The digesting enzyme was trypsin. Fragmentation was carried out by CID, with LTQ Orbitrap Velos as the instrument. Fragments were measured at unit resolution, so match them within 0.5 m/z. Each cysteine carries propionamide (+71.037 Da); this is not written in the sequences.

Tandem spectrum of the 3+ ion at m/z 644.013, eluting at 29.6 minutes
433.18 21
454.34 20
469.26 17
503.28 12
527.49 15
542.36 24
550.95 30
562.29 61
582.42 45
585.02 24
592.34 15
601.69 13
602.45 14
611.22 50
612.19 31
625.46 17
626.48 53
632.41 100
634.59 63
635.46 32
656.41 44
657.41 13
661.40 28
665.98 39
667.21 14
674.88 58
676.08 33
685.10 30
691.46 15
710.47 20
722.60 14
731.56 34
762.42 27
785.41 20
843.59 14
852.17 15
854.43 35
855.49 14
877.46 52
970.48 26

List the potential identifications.
VKQIIQNTQDTVESQAK
Confidence: 99%
Next best: nothing close

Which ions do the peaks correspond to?
433.18 = y4 | 454.34 = b8-H2O++ | 469.26 = b4 | 503.28 = y9++ | 527.49 = b9++ | 562.29 = y5 | 582.42 = b5 | 585.02 = b10++ | 611.22 = y11++ or y16+++ | 626.48 = b11-H2O++ | 661.40 = y6 | 674.88 = y12++ | 685.10 = b12++ | 710.47 = b6 | 731.56 = y13++ | 762.42 = y7 | 852.17 = y15++ | 877.46 = y8

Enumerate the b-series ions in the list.
b4, b5, b6, b9, b10 and b12.